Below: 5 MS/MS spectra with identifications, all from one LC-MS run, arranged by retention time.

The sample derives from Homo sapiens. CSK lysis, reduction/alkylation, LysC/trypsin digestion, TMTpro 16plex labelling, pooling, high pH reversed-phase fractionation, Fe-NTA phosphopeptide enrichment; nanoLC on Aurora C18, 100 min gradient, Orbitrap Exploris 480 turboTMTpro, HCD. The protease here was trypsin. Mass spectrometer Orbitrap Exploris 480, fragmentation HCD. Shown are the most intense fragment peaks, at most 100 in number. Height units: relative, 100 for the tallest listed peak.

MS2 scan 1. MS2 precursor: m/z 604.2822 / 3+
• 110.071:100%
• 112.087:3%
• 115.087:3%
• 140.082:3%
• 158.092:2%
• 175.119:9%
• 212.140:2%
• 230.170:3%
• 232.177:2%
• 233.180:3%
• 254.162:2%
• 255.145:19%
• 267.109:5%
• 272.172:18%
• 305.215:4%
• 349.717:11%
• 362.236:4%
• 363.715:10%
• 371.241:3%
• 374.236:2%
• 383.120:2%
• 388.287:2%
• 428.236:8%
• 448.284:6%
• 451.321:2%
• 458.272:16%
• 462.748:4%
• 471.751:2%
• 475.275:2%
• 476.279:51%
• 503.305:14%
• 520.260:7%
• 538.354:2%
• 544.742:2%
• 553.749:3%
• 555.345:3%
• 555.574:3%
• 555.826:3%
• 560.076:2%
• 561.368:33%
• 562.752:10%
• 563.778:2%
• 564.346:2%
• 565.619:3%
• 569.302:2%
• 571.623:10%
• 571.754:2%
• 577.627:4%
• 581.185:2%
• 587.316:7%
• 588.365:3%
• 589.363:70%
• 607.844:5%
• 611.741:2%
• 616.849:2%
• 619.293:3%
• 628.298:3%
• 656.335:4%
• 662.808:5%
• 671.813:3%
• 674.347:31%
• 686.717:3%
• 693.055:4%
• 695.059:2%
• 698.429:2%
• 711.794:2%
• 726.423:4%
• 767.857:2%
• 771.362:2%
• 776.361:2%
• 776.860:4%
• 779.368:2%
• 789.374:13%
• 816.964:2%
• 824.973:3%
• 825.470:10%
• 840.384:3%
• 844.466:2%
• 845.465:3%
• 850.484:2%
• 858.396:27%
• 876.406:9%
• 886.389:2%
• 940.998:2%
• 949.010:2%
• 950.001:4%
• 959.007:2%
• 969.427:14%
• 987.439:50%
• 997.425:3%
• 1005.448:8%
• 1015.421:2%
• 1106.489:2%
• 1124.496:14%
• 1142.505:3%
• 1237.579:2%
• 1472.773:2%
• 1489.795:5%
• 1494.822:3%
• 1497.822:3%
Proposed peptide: (+304.21)-GNLHES(+79.97)DSESVPR (confidence 99%)
Fragment ions: 110.071 is immonium H, 112.087 is immonium R-NH3, 158.092 is y1-NH3, 175.119 is y1, 254.162 is y2-H2O, 255.145 is y2-NH3, 267.109 is HE internal, 272.172 is y2, 305.215 is whole tag, 362.236 is b1, 363.715 is b4 2+, 371.241 is y3, 428.236 is b5 2+, 448.284 is a2, 458.272 is y4, 462.748 is b6-H3PO4 2+, 476.279 is b2, 520.260 is b7-H3PO4 2+, 561.368 is a3, 562.752 is y10-H3PO4 2+, 563.778 is b8-H3PO4 2+, 569.302 is y5-H2O, 571.623 is p-H3PO4 3+, 587.316 is y5, 589.363 is b3, 611.741 is y10 2+, 619.293 is y11-H3PO4 2+, 628.298 is b9-H3PO4 2+, 656.335 is y6-H2O, 671.813 is b10-H3PO4 2+, 674.347 is y6, 698.429 is a4, 711.794 is b10-H2O 2+, 726.423 is b4, 771.362 is y7-H2O, 789.374 is y7, 858.396 is y8-H3PO4, 987.439 is y9-H3PO4, 1124.496 is y10-H3PO4, 1237.579 is y11-H3PO4

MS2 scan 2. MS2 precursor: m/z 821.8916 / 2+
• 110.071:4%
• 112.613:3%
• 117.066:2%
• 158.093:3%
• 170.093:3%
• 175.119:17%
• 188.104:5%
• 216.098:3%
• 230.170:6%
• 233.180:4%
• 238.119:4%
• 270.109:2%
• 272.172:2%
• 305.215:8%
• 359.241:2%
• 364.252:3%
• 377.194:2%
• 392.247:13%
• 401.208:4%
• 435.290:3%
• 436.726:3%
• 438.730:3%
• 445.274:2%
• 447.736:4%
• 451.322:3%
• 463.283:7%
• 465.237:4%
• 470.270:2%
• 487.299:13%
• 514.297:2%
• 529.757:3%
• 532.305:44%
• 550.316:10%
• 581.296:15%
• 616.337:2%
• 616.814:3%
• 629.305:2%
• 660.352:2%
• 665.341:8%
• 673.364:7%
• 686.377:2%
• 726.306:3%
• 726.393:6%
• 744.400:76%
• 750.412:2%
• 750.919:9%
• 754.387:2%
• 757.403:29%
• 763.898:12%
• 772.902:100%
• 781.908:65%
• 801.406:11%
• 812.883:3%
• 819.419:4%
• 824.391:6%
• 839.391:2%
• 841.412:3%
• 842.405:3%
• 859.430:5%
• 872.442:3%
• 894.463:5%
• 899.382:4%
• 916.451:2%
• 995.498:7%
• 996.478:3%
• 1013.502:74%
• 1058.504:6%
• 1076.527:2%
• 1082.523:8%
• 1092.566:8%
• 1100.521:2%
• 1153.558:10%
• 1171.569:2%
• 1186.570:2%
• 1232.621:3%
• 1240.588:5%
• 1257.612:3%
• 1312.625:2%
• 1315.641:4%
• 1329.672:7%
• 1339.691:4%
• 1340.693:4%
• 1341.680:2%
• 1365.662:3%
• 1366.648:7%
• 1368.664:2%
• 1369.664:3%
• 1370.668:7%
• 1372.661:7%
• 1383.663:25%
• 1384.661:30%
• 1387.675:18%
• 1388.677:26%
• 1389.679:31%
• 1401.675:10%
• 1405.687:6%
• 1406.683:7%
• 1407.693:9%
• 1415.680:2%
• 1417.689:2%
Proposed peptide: (+304.21)-SAS(+79.97)PGDAGEQAIR (confidence 99%)
Fragment ions: 158.093 is y1-NH3, 175.119 is y1, 270.109 is PGD internal, 305.215 is whole tag, 359.241 is y3, 364.252 is a1, 392.247 is b1, 435.290 is a2, 445.274 is b2-H2O, 463.283 is b2, 470.270 is y4-NH3, 487.299 is y4, 532.305 is b3-H3PO4, 616.337 is y5, 673.364 is y6, 686.377 is b5-H3PO4, 726.393 is y7-H2O, 744.400 is y7, 772.902 is p-H3PO4 2+, 801.406 is b6-H3PO4, 812.883 is p-H2O 2+, 841.412 is y8-H2O, 842.405 is y8-NH3, 859.430 is y8, 872.442 is b7-H3PO4, 899.382 is b6, 916.451 is y9, 995.498 is y10-H2O, 996.478 is y10-NH3, 1013.502 is y10, 1058.504 is b9-H3PO4, 1082.523 is y11-H3PO4, 1153.558 is y12-H3PO4, 1186.570 is b10-H3PO4, 1257.612 is b11-H3PO4

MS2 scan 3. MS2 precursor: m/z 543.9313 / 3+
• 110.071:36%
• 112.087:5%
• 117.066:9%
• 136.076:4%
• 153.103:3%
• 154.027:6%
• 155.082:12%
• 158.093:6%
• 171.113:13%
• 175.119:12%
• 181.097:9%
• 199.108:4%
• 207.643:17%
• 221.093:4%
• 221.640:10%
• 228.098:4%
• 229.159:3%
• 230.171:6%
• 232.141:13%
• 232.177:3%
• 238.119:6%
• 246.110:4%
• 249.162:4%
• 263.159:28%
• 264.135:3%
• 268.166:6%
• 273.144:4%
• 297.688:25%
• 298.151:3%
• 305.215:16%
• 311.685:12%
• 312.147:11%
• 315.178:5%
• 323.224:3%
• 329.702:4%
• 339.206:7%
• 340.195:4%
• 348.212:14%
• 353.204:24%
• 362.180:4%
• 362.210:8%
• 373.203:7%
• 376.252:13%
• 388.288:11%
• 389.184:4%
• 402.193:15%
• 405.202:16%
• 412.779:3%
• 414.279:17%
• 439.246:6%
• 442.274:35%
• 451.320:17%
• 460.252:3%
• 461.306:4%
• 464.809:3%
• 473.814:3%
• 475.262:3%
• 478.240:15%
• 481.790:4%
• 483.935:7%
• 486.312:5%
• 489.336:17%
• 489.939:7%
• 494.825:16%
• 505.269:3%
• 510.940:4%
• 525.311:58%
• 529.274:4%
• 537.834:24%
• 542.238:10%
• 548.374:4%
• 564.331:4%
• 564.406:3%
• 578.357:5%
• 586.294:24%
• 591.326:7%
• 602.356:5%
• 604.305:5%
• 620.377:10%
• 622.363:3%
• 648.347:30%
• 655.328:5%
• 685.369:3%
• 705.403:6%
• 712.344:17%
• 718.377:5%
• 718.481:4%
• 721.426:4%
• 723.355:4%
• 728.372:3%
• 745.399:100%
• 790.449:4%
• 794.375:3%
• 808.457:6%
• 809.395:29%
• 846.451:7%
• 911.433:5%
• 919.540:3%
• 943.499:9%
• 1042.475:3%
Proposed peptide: (+304.21)-ALMTSHGS(+79.97)VEGR as its M+1 isotope (confidence 98%)
Fragment ions: 110.071 is immonium H, 112.087 is immonium R-NH3, 158.093 is y1-NH3, 175.119 is y1, 181.097 is y3 2+, 232.141 is y2, 305.215 is whole tag, 362.180 is y7-H3PO4 2+, 376.252 is b1, 460.252 is y4, 489.336 is b2, 510.940 is p-H3PO4 3+, 529.274 is y5-H3PO4, 586.294 is y6-H3PO4, 620.377 is b3, 721.426 is b4, 723.355 is y7-H3PO4, 790.449 is b5-H2O, 808.457 is b5, 911.433 is y9-H3PO4, 1042.475 is y10-H3PO4

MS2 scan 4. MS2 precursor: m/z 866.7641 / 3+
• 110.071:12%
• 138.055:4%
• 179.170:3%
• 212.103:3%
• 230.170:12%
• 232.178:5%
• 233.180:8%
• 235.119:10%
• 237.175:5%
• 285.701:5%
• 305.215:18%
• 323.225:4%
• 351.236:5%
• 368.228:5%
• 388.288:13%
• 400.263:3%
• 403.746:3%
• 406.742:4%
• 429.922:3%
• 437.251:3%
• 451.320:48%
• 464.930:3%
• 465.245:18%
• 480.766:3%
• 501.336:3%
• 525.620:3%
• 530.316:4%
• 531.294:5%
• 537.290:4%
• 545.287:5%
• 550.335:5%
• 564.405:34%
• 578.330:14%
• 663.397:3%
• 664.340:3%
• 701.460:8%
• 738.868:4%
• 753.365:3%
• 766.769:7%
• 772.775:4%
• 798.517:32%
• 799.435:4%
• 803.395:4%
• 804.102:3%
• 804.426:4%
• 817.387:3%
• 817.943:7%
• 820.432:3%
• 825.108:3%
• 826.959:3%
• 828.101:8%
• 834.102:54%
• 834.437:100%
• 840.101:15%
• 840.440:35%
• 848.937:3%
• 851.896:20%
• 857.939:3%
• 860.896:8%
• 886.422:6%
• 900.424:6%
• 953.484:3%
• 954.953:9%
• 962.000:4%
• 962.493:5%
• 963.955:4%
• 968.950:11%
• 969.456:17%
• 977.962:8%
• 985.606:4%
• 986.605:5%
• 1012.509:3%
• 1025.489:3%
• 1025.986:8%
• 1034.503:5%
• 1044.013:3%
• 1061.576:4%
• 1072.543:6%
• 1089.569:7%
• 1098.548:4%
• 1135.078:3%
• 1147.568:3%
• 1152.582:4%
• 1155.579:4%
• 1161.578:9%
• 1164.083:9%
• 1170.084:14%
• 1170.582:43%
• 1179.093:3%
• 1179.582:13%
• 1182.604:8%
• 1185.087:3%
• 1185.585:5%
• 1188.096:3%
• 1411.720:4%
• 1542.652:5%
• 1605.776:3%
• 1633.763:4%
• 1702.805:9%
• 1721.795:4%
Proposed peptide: (+304.21)-C(+57.02)LPEREPASC(+57.02)ES(+79.97)PHLK(+304.21) (confidence 99%)
Fragment ions: 110.071 is immonium H, 305.215 is whole tag, 351.236 is y3 2+, 437.251 is a1, 451.320 is y1, 465.245 is b1, 480.766 is b5 2+, 545.287 is b6 2+, 550.335 is a2, 564.405 is y2, 578.330 is b2, 664.340 is b9-NH3 2+, 701.460 is y3, 798.517 is y4, 804.426 is b4, 817.387 is b11 2+, 834.102 is p-H3PO4 3+, 834.437 is p-H3PO4 3+ iso1, 848.937 is y12-H3PO4 2+, 851.896 is b12-H3PO4 2+, 900.424 is b13-H3PO4 2+, 968.950 is b14-H3PO4 2+, 969.456 is b14-H3PO4 2+ iso1, 1025.489 is b15-H3PO4 2+, 1061.576 is a6, 1072.543 is b6-NH3, 1089.569 is b6, 1605.776 is a11, 1633.763 is b11

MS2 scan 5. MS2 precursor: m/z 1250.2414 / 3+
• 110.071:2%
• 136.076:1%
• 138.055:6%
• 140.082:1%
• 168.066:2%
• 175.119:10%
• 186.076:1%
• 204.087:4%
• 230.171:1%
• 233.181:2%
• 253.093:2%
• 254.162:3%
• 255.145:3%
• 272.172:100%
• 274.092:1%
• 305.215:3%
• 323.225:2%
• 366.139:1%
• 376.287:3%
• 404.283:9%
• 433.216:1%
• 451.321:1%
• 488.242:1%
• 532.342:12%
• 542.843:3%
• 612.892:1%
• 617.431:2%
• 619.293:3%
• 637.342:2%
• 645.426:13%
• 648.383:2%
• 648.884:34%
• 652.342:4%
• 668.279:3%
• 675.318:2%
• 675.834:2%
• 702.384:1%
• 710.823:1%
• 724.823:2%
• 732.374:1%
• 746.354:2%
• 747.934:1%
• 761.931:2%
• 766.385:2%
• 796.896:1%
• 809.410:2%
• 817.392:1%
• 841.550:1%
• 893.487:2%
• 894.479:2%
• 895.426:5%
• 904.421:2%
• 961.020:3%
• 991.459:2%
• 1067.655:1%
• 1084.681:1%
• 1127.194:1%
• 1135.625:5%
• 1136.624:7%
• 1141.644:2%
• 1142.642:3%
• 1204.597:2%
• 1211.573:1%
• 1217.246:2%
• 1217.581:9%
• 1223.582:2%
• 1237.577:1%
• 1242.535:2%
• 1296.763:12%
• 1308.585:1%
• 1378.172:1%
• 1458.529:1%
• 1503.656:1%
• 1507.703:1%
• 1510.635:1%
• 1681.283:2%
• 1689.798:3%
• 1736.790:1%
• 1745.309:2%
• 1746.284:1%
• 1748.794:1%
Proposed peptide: (+304.21)-VQIPVSRPDPEPVSDNEEDS(+79.97)YDEEIHDPR as its M+1 isotope (confidence 98%)
Fragment ions: 110.071 is immonium H, 136.076 is immonium Y, 175.119 is y1, 253.093 is HD internal, 254.162 is y2-H2O, 255.145 is y2-NH3, 272.172 is y2, 305.215 is whole tag, 376.287 is a1, 404.283 is b1, 532.342 is b2, 542.843 is b7 2+, 617.431 is a3, 637.342 is y5, 645.426 is b3, 648.884 is b9 2+, 652.342 is PVSRPD internal, 761.931 is b11 2+, 766.385 is y6, 841.550 is b5, 895.426 is y7, 961.020 is b15 2+, 1067.655 is b7-NH3, 1084.681 is b7, 1204.597 is b19 2+, 1217.246 is p-H3PO4 3+, 1217.581 is p-H3PO4 3+ iso1, 1242.535 is y10-H3PO4, 1296.763 is b9, 1689.798 is b27-H3PO4 2+